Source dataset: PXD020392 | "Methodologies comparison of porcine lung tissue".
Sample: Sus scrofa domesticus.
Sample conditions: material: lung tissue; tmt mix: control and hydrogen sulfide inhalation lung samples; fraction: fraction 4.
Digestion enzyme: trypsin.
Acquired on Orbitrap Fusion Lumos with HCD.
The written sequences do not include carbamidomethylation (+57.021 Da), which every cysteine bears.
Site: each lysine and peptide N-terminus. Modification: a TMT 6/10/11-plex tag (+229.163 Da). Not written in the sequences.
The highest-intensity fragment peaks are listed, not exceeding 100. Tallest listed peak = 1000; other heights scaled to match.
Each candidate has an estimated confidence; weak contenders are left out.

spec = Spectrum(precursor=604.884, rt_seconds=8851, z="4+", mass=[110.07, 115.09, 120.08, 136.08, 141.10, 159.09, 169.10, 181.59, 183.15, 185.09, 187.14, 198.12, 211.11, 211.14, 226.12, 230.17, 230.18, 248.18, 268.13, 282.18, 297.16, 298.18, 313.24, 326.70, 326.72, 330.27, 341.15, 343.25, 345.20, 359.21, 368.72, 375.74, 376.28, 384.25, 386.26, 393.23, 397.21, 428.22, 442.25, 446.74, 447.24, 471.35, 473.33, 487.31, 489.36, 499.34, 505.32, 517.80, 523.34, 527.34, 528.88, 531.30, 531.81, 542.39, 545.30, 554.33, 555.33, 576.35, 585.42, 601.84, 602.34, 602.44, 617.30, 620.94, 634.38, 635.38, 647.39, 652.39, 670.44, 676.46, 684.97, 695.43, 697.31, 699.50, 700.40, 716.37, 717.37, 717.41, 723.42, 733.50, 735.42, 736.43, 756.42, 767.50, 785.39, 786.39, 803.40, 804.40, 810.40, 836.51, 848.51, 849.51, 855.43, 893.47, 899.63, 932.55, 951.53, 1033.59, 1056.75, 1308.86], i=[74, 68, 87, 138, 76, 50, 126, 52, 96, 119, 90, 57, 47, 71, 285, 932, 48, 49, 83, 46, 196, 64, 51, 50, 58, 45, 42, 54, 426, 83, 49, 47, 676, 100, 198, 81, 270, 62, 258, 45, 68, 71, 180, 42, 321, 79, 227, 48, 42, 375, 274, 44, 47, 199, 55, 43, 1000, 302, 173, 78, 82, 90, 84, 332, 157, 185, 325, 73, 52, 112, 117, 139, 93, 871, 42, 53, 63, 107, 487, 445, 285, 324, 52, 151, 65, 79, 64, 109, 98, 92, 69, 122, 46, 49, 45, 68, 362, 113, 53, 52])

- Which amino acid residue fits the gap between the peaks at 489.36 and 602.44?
  The two peaks differ by 113.08; this matches leucine or isoleucine (L/I), residue mass 113.08.

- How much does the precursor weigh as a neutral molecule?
  Evaluating 4 × (m/z − 1.00728) gives 2415.507 Da.

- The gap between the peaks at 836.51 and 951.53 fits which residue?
  The gap amounts to 115.02; the matching residue is aspartate (D) at residue mass 115.03.

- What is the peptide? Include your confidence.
  DPLPALDPQAIKPILK
Posterior probability: 99%

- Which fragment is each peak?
  141.10 -> internal PA-28 | 169.10 -> internal PA | 183.15 -> internal PL-28 | 198.12 -> internal PQ-28 | 211.14 -> internal PL | 226.12 -> internal PQ | 230.17 -> cleaved tag | 282.18 -> internal LPA | 297.16 -> internal PQA | 341.15 -> internal DPQ | 345.20 -> b1 | 376.28 -> y1 | 397.21 -> internal PALD | 442.25 -> b2 | 471.35 -> y2-18 | 489.36 -> y2 | 527.34 -> a3 | 528.88 -> y5^2 | 542.39 -> internal AIK | 555.33 -> b3 | 585.42 -> y6^2 | 602.44 -> y3 | 620.94 -> y7^2 | 634.38 -> b4-18 | 652.39 -> b4 | 670.44 -> internal QAIK | 676.46 -> y8-17^2 | 684.97 -> y8^2 | 695.43 -> a5 | 699.50 -> y4 | 723.42 -> b5 | 733.50 -> y9^2 | 767.50 -> internal PQAIK | 836.51 -> b6 | 951.53 -> b7 | 1056.75 -> y5

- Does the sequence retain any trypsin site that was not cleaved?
  No site was missed.

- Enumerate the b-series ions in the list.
  b1, b2, b3, b4, b5, b6 and b7.